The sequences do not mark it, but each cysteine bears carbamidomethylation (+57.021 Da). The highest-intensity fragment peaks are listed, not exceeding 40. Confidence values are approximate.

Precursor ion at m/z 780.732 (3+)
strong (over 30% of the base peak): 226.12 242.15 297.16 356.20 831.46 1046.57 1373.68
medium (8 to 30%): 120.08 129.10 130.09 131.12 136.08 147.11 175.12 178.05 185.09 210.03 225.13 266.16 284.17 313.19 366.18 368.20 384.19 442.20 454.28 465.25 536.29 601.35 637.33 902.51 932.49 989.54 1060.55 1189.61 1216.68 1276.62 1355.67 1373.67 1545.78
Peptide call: LQAPQASVTAPSEQTTEFGIHK
Posterior probability: 99%
Molecular formula: C102H162N28O35
Calculated mass: 2339.1757 Da
Intensity explained: 59%
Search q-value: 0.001
Protein: Rab11 family-interacting protein 1 (RAB11FIP1, Q6WKZ4)
Protein's organism: Homo sapiens
Measured neutral mass: 2339.174 Da
Ion assignments:
120.08: Imm-F
129.10: y1-H2O
130.09: y1-NH3
147.11: y1
185.09: int(PS)
225.13: b2-NH3
226.12: int(PQ)
242.15: b2
266.16: y2-H2O
284.17: y2
297.16: int(QAP)
313.19: b3
368.20: int(APQA)
384.19: int(PQAS)
442.20: int(PSEQ)
454.28: y4
601.35: y5
932.49: y8
1046.57: b11-H2O
1060.55: y9
1276.62: y11
1355.67: y12-H2O
1373.67: y12
1545.78: y14

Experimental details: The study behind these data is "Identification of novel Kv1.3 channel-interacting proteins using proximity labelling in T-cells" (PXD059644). organism=Homo sapiens. Sample conditions: strain: Jurkat clone E6-1; material: cells; medium: RPMI-1640 with 10% FBS. Proteins were proteolysed with trypsin. Which instrument? Q Exactive. Processing: isotope clusters collapsed and converted to charge 1; other peaks left as measured.